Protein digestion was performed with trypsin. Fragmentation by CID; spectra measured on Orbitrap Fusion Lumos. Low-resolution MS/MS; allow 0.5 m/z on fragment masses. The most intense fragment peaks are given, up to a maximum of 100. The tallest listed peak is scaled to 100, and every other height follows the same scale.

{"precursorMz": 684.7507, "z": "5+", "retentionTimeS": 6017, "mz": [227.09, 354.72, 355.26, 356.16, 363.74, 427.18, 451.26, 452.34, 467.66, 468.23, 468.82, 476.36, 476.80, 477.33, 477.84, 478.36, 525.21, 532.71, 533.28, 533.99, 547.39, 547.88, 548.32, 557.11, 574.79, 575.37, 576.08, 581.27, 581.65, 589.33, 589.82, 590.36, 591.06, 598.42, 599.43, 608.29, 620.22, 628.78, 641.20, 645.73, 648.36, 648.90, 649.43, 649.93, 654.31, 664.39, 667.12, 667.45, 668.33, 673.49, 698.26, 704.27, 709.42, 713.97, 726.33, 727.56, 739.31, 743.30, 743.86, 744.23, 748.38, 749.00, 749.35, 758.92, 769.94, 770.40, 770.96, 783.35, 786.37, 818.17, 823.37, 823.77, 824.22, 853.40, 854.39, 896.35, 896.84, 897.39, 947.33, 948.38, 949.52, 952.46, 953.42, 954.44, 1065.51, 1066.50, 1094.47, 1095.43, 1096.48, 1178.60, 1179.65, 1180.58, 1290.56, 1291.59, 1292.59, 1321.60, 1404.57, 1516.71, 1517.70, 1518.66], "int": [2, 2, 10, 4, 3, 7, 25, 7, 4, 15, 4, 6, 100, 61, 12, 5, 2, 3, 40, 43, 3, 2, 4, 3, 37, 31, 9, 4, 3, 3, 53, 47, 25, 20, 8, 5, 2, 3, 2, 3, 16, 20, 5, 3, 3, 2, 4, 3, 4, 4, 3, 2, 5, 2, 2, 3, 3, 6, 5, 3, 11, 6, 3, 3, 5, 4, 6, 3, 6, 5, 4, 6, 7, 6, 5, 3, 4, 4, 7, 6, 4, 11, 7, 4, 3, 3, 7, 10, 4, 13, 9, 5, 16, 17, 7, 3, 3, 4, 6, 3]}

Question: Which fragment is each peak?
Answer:
451.26 → y1
452.34 → y1 iso1
476.80 → y5²⁺ or b6²⁺
533.28 → b7²⁺
574.79 → y7²⁺
589.82 → b8²⁺
598.42 → y2
599.43 → y2 iso1
608.29 → b3
648.36 → y8²⁺
709.42 → y3-NH3
726.33 → y3
739.31 → b4
853.40 → b5
952.46 → b6 or y5
1065.51 → b7
1178.60 → b8
1179.65 → b8 iso1

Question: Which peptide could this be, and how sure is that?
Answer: (tmtpro)-SSEMNVLIPTEGGDFNEFPVPEQFK(tmtpro), firm, 99%

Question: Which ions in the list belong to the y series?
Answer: y1, y2, y3, y7 and y8.

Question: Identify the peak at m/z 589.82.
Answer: m/z 589.82 corresponds to b8²⁺, i.e. the first 8 residues (SSEMNVLI), charge 2+.

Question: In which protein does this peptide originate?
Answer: Adenylyl cyclase-associated protein 1 (CAP1, Q01518), residues 434 to 458.